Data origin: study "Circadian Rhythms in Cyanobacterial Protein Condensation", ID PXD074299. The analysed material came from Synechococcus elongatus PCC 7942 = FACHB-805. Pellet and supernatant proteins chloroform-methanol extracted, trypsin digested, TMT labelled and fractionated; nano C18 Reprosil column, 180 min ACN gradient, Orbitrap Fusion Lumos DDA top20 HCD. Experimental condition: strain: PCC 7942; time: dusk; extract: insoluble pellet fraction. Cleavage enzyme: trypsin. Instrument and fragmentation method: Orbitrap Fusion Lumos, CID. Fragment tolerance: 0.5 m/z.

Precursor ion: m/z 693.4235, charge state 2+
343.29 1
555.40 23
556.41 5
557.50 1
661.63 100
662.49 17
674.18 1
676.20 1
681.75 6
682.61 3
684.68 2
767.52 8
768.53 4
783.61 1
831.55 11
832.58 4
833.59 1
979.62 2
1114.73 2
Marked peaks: y5 555.40; b1 +(+229.16)-L 343.29; b5 831.55; b8 +IAV 1114.73; y5 isotope 556.41; b5 isotope 832.58
Leading candidate: (+229.16)-LM(+15.99)LIDIAVPR
Probability: 0.90
Modifications: a TMT 6/10/11-plex tag on the N-terminus and oxidation on M2
Precursor error: +0.7 ppm
Protein's organism: Synechococcus elongatus
Measured neutral mass: 1384.832 Da
Residues the ladder does not order: M2-D5, I6-V8, P9-R10